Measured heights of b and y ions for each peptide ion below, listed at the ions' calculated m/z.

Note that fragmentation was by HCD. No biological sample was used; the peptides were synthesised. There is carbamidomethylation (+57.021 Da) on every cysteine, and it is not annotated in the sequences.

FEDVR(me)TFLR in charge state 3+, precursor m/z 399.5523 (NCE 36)
mz: 175.119; i: 33; label: y(1)
mz: 277.118; i: 2; label: b(2)
mz: 288.203; i: 13; label: y(2)
mz: 353.722; i: 3; label: y(5)²⁺
mz: 403.256; i: 100; label: y(6)²⁺
mz: 435.271; i: 8; label: y(3)
mz: 460.769; i: 16; label: y(7)²⁺
mz: 525.291; i: 15; label: y(8)²⁺
mz: 536.319; i: 27; label: y(4)
mz: 762.378; i: 4; label: b(6)

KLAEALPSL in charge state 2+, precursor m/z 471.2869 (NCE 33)
mz: 132.102; i: 33; label: y(1)
mz: 219.134; i: 25; label: y(2)
mz: 242.186; i: 4; label: b(2)
mz: 313.223; i: 5; label: b(3)
mz: 316.187; i: 74; label: y(3)
mz: 429.271; i: 4; label: y(4)
mz: 442.266; i: 8; label: b(4)
mz: 513.303; i: 30; label: b(5)
mz: 626.387; i: 100; label: b(6)
mz: 723.440; i: 2; label: b(7)
mz: 810.472; i: 16; label: b(8)

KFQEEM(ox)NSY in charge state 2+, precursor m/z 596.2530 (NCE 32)
mz: 182.081; i: 100; label: y(1)
mz: 269.113; i: 70; label: y(2)
mz: 276.171; i: 33; label: b(2)
mz: 383.156; i: 8; label: y(3)
mz: 404.229; i: 51; label: b(3)
mz: 405.179; i: 22; label: b(6)²⁺
mz: 505.716; i: 30; label: b(8)²⁺
mz: 533.272; i: 29; label: b(4)
mz: 662.314; i: 53; label: b(5)
mz: 809.350; i: 68; label: b(6)
mz: 923.393; i: 48; label: b(7)
mz: 1010.425; i: 22; label: b(8)

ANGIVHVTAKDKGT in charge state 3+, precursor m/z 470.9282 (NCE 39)
mz: 120.066; i: 23; label: y(1)
mz: 177.087; i: 6; label: y(2)
mz: 186.087; i: 73; label: b(2)
mz: 243.109; i: 54; label: b(3)
mz: 305.182; i: 59; label: y(3)
mz: 360.698; i: 8; label: y(7)²⁺
mz: 410.232; i: 18; label: y(8)²⁺
mz: 420.209; i: 46; label: y(4)
mz: 478.762; i: 100; label: y(9)²⁺
mz: 528.296; i: 34; label: y(10)²⁺
mz: 548.304; i: 46; label: y(5)
mz: 584.838; i: 4; label: y(11)²⁺
mz: 613.349; i: 10; label: y(12)²⁺
mz: 619.341; i: 41; label: y(6)
mz: 720.389; i: 86; label: y(7)
mz: 819.457; i: 66; label: y(8)
mz: 956.516; i: 24; label: y(9)
mz: 1055.584; i: 5; label: y(10)

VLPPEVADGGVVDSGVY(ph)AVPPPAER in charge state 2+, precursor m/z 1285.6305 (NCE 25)
mz: 472.251; i: 1; label: y(4)
mz: 569.304; i: 4; label: y(5)
mz: 635.376; i: 2; label: b(6)
mz: 666.357; i: 73; label: y(6)
mz: 706.413; i: 2; label: b(7)
mz: 765.425; i: 2; label: y(7)
mz: 821.440; i: 2; label: b(8)
mz: 836.462; i: 1; label: y(8)
mz: 1034.552; i: 3; label: b(11)
mz: 1079.492; i: 2; label: y(9)
mz: 1133.620; i: 3; label: b(12)
mz: 1179.554; i: 100; label: y(23)²⁺
mz: 1235.582; i: 1; label: y(11)
mz: 1236.096; i: 2; label: y(24)²⁺
mz: 1248.647; i: 2; label: b(13)
mz: 1322.614; i: 3; label: y(12)
mz: 1437.641; i: 2; label: y(13)
mz: 1536.709; i: 1; label: y(14)
mz: 1749.821; i: 1; label: y(17)
mz: 1904.904; i: 3; label: b(19)

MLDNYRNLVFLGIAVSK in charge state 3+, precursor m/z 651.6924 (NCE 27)
mz: 147.113; i: 7; label: y(1)
mz: 234.145; i: 7; label: y(2)
mz: 245.132; i: 15; label: b(2)
mz: 333.213; i: 3; label: y(3)
mz: 344.224; i: 1; label: y(7)²⁺
mz: 360.159; i: 3; label: b(3)
mz: 404.250; i: 7; label: y(4)
mz: 417.758; i: 3; label: y(8)²⁺
mz: 454.208; i: 11; label: b(7)²⁺
mz: 510.750; i: 32; label: b(8)²⁺
mz: 517.334; i: 5; label: y(5)
mz: 560.284; i: 13; label: b(9)²⁺
mz: 574.356; i: 57; label: y(6)
mz: 633.819; i: 9; label: b(10)²⁺
mz: 658.906; i: 3; label: y(12)²⁺
mz: 687.440; i: 33; label: y(7)
mz: 740.438; i: 7; label: y(13)²⁺
mz: 797.459; i: 15; label: y(14)²⁺
mz: 834.508; i: 75; label: y(8)
mz: 854.973; i: 100; label: y(15)²⁺
mz: 907.409; i: 16; label: b(7)
mz: 911.515; i: 45; label: y(16)²⁺
mz: 933.577; i: 11; label: y(9)
mz: 1020.493; i: 28; label: b(8)
mz: 1119.562; i: 27; label: b(9)
mz: 1266.630; i: 9; label: b(10)

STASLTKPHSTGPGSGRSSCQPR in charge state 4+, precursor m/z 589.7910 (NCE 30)
mz: 189.087; i: 22; label: b(2)
mz: 260.124; i: 2; label: b(3)
mz: 347.156; i: 2; label: b(4)
mz: 396.856; i: 2; label: y(11)³⁺
mz: 505.767; i: 3; label: b(10)²⁺
mz: 556.594; i: 13; label: y(16)³⁺
mz: 561.288; i: 2; label: b(6)
mz: 594.781; i: 6; label: y(11)²⁺
mz: 599.292; i: 6; label: y(17)³⁺
mz: 599.634; i: 9; label: b(19)³⁺
mz: 623.291; i: 10; label: y(12)²⁺
mz: 632.975; i: 25; label: y(18)³⁺
mz: 670.669; i: 20; label: y(19)³⁺
mz: 673.815; i: 11; label: y(13)²⁺
mz: 699.680; i: 70; label: y(20)³⁺
mz: 717.331; i: 22; label: y(14)²⁺
mz: 723.359; i: 100; label: y(21)³⁺
mz: 757.042; i: 2; label: y(22)³⁺
mz: 785.861; i: 3; label: y(15)²⁺
mz: 834.387; i: 42; label: y(16)²⁺
mz: 898.434; i: 3; label: y(17)²⁺
mz: 948.958; i: 3; label: y(18)²⁺

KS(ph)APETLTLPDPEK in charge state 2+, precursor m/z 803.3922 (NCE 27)
mz: 147.113; i: 9; label: y(1)
mz: 276.155; i: 3; label: y(2)
mz: 296.101; i: 10; label: b(2)
mz: 367.138; i: 5; label: b(3)
mz: 373.208; i: 100; label: y(3)
mz: 488.235; i: 3; label: y(4)
mz: 585.288; i: 57; label: y(5)
mz: 593.233; i: 4; label: b(5)
mz: 620.327; i: 7; label: y(11)²⁺
mz: 655.846; i: 2; label: y(12)²⁺
mz: 694.281; i: 1; label: b(6)
mz: 698.372; i: 17; label: y(6)
mz: 799.420; i: 25; label: y(7)
mz: 807.365; i: 6; label: b(7)
mz: 908.412; i: 5; label: b(8)
mz: 912.504; i: 9; label: y(8)
mz: 1013.551; i: 9; label: y(9)
mz: 1021.497; i: 17; label: b(9)
mz: 1142.594; i: 2; label: y(10)
mz: 1233.576; i: 34; label: b(11)
mz: 1239.647; i: 43; label: y(11)
mz: 1310.684; i: 23; label: y(12)
mz: 1459.672; i: 5; label: b(13)
mz: 1477.682; i: 8; label: y(13)